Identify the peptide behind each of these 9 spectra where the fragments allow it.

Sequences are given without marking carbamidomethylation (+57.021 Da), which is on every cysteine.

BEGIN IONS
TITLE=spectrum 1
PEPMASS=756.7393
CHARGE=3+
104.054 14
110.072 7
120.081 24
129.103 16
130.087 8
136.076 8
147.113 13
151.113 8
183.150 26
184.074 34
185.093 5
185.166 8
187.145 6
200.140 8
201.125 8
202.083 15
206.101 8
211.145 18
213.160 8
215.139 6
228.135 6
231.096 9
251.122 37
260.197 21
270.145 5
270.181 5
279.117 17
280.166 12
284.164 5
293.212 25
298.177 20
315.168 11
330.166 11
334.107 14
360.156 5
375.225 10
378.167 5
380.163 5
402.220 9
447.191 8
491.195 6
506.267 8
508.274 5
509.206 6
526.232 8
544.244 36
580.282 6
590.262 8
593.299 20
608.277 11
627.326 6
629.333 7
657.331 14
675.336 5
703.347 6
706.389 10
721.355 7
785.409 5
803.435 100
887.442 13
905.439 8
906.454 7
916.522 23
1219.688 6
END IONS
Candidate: MFTEVLTTISNIIPLSMDLK isolated at M+2
Confidence: 70%
Runners-up: MFTEVLTTISN[Deamidated]IIPLSMDLK isolated at M+1 - 25%
Deamidation and a 13C precursor both add about 1 Da.
From protein: Exportin-1 (NCU01820, Q7RWC2); Taxon: Neurospora crassa
Assignments (best match): 104.054 = immonium M, 120.081 = immonium F, 129.103 = y1-H2O, 130.087 = y1-NH3, 147.113 = y1, 183.150 = int. IP-CO, 184.074 = int. SN-H2O, 185.166 = int. VL-CO, 187.145 = int. LT-CO, 200.140 = int. NI-CO, 201.125 = int. IS, 202.083 = int. SN, 211.145 = int. IP, 213.160 = int. VL, 215.139 = int. LT, 228.135 = int. NI, 231.096 = int. TE, 251.122 = a2, 260.197 = y2, 279.117 = b2, 280.166 = int. PLS-H2O, 298.177 = int. PLS, 315.168 = int. ISN, 330.166 = int. TEV, 334.107 = int. SMD, 360.156 = int. FTE-H2O, 375.225 = y3, 378.167 = int. FTE, 380.163 = b3, 402.220 = y7++, 447.191 = int. LSMD, 491.195 = b4-H2O, 506.267 = y4, 509.206 = b4, 544.244 = int. PLSMD, 580.282 = a5, 590.262 = b5-H2O, 593.299 = y5, 608.277 = b5, 657.331 = int. PLSMDL, 703.347 = b6-H2O, 706.389 = y6, 721.355 = b6, 803.435 = y7, 905.439 = b8-H2O, 916.522 = y8

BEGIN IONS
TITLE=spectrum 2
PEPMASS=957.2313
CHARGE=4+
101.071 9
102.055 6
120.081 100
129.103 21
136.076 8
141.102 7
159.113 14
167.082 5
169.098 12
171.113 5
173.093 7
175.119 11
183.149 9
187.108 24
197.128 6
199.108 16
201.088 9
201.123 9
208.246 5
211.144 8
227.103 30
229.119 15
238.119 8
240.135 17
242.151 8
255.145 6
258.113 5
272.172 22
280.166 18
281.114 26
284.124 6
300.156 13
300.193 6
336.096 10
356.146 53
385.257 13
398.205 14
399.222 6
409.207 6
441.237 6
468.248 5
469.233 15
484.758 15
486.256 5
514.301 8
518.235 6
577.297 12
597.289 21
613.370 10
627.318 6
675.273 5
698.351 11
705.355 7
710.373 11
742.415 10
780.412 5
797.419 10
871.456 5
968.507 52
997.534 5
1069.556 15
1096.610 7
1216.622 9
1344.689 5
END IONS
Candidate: SVLPTAQTQAVPEEIQLPAS[Phospho]PLEQFTPEEVELPR isolated at M+2
Confidence: 85%
Calculated mass: 3822.8969 Da; Matched intensity: 73%; Backbone bonds with an ion: 15 of 33; From protein: Involucrin repeat protein (NCU02793, V5IRA6); Taxon: Neurospora crassa; Residues whose order the peaks leave open: S1-V2, P4-A10, P12-E23
Assignments: 101.071 = immonium Q, 102.055 = immonium E, 120.081 = immonium F, 159.113 = a2, 169.098 = b2-H2O, 171.113 = int. AV, 173.093 = int. TA, 175.119 = y1, 183.149 = int. LP-CO, 187.108 = b2, 197.128 = int. VP, 199.108 = int. PT, 201.123 = int. EV-CO, 211.144 = int. LP, 227.103 = int. PE, 229.119 = int. EV, 242.151 = int. IQ, 255.145 = y2-NH3, 272.172 = y2, 300.193 = b3, 336.096 = int. PAS[Phospho], 356.146 = int. PEE, 385.257 = y3, 398.205 = int. PTAQ, 468.248 = int. PLEQ, 469.233 = int. PEEI, 484.758 = y8++, 514.301 = y4, 597.289 = int. PEEIQ, 613.370 = y5, 675.273 = int. PAS[Phospho]PLE, 710.373 = int. PEEIQL, 742.415 = y6, 871.456 = y7, 968.507 = y8, 997.534 = b10, 1069.556 = y9, 1096.610 = b11, 1216.622 = y10, 1344.689 = y11

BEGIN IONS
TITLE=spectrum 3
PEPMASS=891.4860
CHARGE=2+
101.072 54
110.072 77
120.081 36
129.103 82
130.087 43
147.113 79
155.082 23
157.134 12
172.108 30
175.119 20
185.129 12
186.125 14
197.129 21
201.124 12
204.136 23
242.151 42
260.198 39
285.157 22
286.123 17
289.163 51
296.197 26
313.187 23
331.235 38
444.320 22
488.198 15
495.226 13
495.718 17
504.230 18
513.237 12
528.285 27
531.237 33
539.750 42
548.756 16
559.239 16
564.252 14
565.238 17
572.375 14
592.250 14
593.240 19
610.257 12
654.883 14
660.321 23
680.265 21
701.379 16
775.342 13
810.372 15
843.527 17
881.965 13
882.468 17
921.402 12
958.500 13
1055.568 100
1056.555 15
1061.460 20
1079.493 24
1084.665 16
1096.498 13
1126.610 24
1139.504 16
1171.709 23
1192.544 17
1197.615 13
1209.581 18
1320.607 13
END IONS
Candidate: QADSAHSIQSAIQLAIK isolated at M+1
Confidence: 99%
Calculated mass: 1779.9479 Da; Matched intensity: 60%; Backbone bonds with an ion: 12 of 16; From protein: 3-hydroxy-3-methylglutaryl coenzyme A reductase (NCU00712, Q7SET4); Taxon: Neurospora crassa; Residues whose order the peaks leave open: Q1-A5
Assignments: 101.072 = a1, 110.072 = immonium H, 129.103 = y1-H2O, 130.087 = y1-NH3, 147.113 = y1, 157.134 = int. AI-CO, 172.108 = a2, 185.129 = int. AI, 201.124 = int. SI, 242.151 = int. IQ, 260.198 = y2, 313.187 = int. AIQ, 331.235 = y3, 444.320 = y4, 504.230 = b10-H2O++, 513.237 = b10++, 539.750 = b11-H2O++, 548.756 = b11++, 572.375 = y5, 592.250 = b6-H2O, 593.240 = b6-NH3, 610.257 = b6, 654.883 = y12++, 660.321 = b13-H2O++, 680.265 = b7-NH3, 810.372 = b8, 843.527 = y8, 881.965 = parent-H2O++, 882.468 = parent-NH3++, 921.402 = b9-NH3, 1079.493 = b11-NH3, 1084.665 = y10, 1096.498 = b11, 1171.709 = y11, 1192.544 = b12-NH3, 1209.581 = b12, 1320.607 = b13-NH3

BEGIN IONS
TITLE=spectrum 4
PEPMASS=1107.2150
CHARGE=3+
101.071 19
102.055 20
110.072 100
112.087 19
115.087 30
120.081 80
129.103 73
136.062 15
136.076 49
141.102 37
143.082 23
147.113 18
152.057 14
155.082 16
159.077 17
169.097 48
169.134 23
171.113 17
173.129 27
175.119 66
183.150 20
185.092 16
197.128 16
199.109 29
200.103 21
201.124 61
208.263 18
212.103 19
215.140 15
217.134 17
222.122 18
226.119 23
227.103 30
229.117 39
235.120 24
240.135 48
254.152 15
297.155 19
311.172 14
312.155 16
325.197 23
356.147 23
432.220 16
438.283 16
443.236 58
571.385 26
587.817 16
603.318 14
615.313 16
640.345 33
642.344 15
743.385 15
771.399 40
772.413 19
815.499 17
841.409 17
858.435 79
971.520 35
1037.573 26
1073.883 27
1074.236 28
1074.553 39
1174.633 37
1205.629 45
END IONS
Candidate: RVS[Phospho]LSDVLNAHPVDSTGLGNPHISPLEQER isolated at M+2
Confidence: 65%
Runners-up: RVSLS[Phospho]DVLNAHPVDSTGLGNPHISPLEQER isolated at M+2 - 15%; RVS[Phospho]LSDVLNAHPVDSTGLGN[Deamidated]PHISPLEQER isolated at M+1 - 5%
From protein: Uncharacterized protein (NCU08420, Q7SBY8); Taxon: Neurospora crassa
Assignments (best match): 101.071 = immonium Q, 102.055 = immonium E, 110.072 = immonium H, 112.087 = immonium R-NH3, 120.081 = b2-NH3++, 175.119 = y1, 312.155 = int. PVD, 325.197 = b3-H3PO4, 432.220 = y3, 438.283 = b4-H3PO4, 587.817 = b11-H3PO4++, 603.318 = y10++, 640.345 = b6-H3PO4, 771.399 = y6, 841.409 = y7-NH3, 858.435 = y7, 971.520 = y8, 1037.573 = b10-H3PO4, 1073.883 = parent-H3PO4+++, 1174.633 = b11-H3PO4, 1205.629 = y10

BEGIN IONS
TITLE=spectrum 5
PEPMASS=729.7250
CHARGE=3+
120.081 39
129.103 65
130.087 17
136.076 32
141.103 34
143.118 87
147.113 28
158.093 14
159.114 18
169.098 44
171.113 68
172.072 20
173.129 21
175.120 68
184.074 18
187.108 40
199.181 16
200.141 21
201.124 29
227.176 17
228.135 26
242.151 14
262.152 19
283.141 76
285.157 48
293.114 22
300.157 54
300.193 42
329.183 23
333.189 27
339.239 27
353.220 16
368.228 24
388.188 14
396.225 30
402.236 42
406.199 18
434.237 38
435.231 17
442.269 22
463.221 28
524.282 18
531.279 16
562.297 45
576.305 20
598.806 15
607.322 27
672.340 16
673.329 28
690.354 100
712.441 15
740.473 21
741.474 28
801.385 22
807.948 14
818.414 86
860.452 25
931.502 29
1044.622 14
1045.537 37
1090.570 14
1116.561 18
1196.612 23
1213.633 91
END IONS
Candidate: AVEYLLNGIPANLQQQTASR isolated at M+1
Confidence: 98%
Calculated mass: 2185.1491 Da; Matched intensity: 69%; Backbone bonds with an ion: 15 of 19; From protein: UV excision repair protein RAD23 (rad23, Q7S306); Taxon: Neurospora crassa; Residues whose order the peaks leave open: A1-V2, L6-G8, P10-A11
Assignments: 136.076 = immonium Y, 141.103 = int. PA-CO, 143.118 = a2, 158.093 = y1-NH3, 169.098 = int. PA, 171.113 = b2, 172.072 = int. NG, 175.120 = y1, 199.181 = int. LL-CO, 200.141 = int. LN-CO, 227.176 = int. LL, 228.135 = int. LN, 242.151 = int. LQ, 262.152 = y2, 283.141 = int. PAN, 285.157 = int. LNG, 293.114 = int. EY, 300.157 = b3, 333.189 = y3, 388.188 = int. EYL-H2O, 396.225 = int. IPAN, 406.199 = int. EYL, 434.237 = y4, 463.221 = b4, 524.282 = int. PANLQ, 562.297 = y5, 576.305 = b5, 598.806 = y11-NH3++, 607.322 = y11++, 672.340 = y6-H2O, 673.329 = y6-NH3, 690.354 = y6, 801.385 = y7-NH3, 818.414 = y7, 860.452 = b8, 931.502 = y8, 1045.537 = y9, 1196.612 = y11-NH3, 1213.633 = y11

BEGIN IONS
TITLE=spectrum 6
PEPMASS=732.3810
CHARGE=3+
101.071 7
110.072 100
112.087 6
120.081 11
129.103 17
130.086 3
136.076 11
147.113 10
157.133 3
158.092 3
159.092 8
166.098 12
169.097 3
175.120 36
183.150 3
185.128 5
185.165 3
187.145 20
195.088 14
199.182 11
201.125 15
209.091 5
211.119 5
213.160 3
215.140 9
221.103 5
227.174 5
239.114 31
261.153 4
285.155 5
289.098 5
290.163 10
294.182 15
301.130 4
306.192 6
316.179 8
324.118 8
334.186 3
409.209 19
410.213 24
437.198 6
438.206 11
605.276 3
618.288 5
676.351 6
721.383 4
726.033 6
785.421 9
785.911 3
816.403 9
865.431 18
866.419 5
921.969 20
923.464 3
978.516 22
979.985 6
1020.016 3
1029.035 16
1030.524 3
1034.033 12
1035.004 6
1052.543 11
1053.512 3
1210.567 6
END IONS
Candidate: HTIICQTLSAPRPYFAYR isolated at M+1
Confidence: 90%
Calculated mass: 2193.1153 Da; Matched intensity: 59%; Backbone bonds with an ion: 8 of 17; From protein: Ubiquitin ligase complex F-box protein GRR1 (hpth-1, Q7RVX0); Taxon: Neurospora crassa; Residues whose order the peaks leave open: T7-R12, P13-Y17
Assignments: 101.071 = immonium Q, 110.072 = immonium H, 112.087 = immonium R-NH3, 120.081 = immonium F, 136.076 = immonium Y, 158.092 = y1-NH3, 169.097 = int. AP, 175.120 = y1, 187.145 = int. TI-CO, 199.182 = int. II-CO, 201.125 = int. LS, 211.119 = a2, 215.140 = int. TI, 221.103 = b2-H2O, 227.174 = int. II, 239.114 = b2, 289.098 = int. CQ, 334.186 = b3-H2O, 721.383 = y12++, 785.421 = y13++, 816.403 = y6, 865.431 = y14++, 921.969 = y15++, 978.516 = y16++, 1029.035 = y17++, 1052.543 = y8-NH3

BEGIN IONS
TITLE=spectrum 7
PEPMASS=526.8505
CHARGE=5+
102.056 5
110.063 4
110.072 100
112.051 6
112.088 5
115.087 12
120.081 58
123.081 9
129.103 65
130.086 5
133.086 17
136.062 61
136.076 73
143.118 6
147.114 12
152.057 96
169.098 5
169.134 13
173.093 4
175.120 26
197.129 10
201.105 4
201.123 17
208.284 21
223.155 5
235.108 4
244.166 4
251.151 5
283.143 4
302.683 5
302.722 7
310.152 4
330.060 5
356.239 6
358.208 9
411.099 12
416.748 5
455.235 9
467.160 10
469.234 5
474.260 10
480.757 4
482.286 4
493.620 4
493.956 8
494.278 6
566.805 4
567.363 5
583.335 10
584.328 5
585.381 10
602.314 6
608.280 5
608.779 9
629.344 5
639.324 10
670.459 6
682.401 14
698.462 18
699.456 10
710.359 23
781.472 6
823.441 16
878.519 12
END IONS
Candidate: RAKS[Phospho]YSDFYDIATAHLAGSHGGPK isolated at M+1
Confidence: 40%
Runners-up: RAKSYS[Phospho]DFYDIATAHLAGSHGGPK isolated at M+1 - 35%; RAKSYSDFY[Phospho]DIATAHLAGSHGGPK isolated at M+1 - 15%; RAKSY[Phospho]SDFYDIATAHLAGSHGGPK isolated at M+1 - 5%
Localization is not certain.
From protein: Conserved oligomeric Golgi complex subunit 3 (NCU02268, Q7S598); Taxon: Neurospora crassa
Assignments (best match): 110.072 = immonium H, 112.088 = immonium R-NH3, 120.081 = immonium F, 129.103 = y1-H2O, 130.086 = y1-NH3, 136.076 = immonium Y, 147.114 = y1, 244.166 = y2, 283.143 = y6-NH3++, 310.152 = int. TAH, 356.239 = b3, 358.208 = y4, 469.234 = b8-H3PO4++, 480.757 = y10++, 566.805 = y12++, 602.314 = y13++, 608.280 = b10-H3PO4++, 608.779 = b10-H3PO4++ 13C, 639.324 = y7, 710.359 = y8, 823.441 = y9

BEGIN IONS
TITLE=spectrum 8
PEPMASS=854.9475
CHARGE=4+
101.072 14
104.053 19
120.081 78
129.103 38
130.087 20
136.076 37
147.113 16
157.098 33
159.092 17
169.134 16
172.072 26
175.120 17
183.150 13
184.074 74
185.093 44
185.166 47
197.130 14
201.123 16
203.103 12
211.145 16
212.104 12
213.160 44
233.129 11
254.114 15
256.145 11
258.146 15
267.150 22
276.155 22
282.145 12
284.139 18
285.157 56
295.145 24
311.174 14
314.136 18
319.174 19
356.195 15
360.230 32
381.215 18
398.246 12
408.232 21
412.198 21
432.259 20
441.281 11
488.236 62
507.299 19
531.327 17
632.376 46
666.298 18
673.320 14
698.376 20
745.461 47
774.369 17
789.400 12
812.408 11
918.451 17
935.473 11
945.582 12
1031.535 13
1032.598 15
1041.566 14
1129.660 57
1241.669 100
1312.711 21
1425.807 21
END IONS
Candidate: SPPVYETPSPNNKPLQSFTAMPSSIITVLGSR isolated at M+1
Confidence: 80%
Runners-up: SPPVYETPSPNN[Deamidated]KPLQSFTAMPSSIITVLGSR - 5%
Deamidation and a 13C precursor both add about 1 Da.
From protein: Queuine tRNA-ribosyltransferase accessory subunit 2 (NCU04654, Q1K6G1); Taxon: Neurospora crassa
Assignments (best match): 101.072 = immonium Q, 104.053 = immonium M, 120.081 = immonium F, 136.076 = immonium Y, 157.098 = a2, 175.120 = y1, 185.093 = b2, 258.146 = int. LGS, 282.145 = b3, 319.174 = y3, 381.215 = b4, 432.259 = y4, 531.327 = y5, 632.376 = y6, 673.320 = b6, 745.461 = y7, 774.369 = b7, 945.582 = y9, 1129.660 = y11, 1312.711 = y25-H2O++

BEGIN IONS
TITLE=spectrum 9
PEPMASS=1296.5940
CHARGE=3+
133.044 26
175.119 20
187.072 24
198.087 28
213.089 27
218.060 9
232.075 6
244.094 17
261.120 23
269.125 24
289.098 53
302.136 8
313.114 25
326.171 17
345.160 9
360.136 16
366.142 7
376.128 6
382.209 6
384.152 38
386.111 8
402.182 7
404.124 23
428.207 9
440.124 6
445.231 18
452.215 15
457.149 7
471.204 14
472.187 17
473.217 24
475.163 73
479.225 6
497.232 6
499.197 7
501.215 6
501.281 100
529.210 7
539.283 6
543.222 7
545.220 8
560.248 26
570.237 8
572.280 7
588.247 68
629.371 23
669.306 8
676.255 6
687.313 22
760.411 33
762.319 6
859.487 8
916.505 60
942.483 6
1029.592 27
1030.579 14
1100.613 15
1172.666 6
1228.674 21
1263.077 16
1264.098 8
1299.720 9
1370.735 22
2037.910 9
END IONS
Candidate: DAGCALVGGETAEMPDLYTGDDYDAAGAAIGVMKPTQR isolated at M+1
Confidence: 90%
Calculated mass: 3885.7496 Da; Matched intensity: 68%; Backbone bonds with an ion: 17 of 37; From protein: Phosphoribosylformylglycinamidine cyclo-ligase (NCU00177, Q7RXB0); Taxon: Neurospora crassa; Residues whose order the peaks leave open: D1-A2, G8-D24, G27-A28, P35-Q37
Assignments: 133.044 = immonium C(cam), 175.119 = y1, 187.072 = b2, 213.089 = int. PD, 218.060 = int. GC, 232.075 = int. CA, 244.094 = b3, 289.098 = int. AGC, 302.136 = int. ETA, 326.171 = int. PDL, 345.160 = int. CAL, 360.136 = int. AGCA, 376.128 = a4, 386.111 = b4-H2O, 402.182 = int. GCAL, 404.124 = b4, 457.149 = b5-H2O, 475.163 = b5, 501.281 = y4, 560.248 = a6, 570.237 = b6-H2O, 588.247 = b6, 629.371 = y5, 669.306 = b7-H2O, 687.313 = b7, 760.411 = y6, 859.487 = y7, 916.505 = y8, 1029.592 = y9, 1100.613 = y10, 1228.674 = y12, 1299.720 = y13, 1370.735 = y14

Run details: Organism(s): Neurospora crassa. Proteolysis was carried out with trypsin. The mass spectrometer used for acquisition was Q Exactive.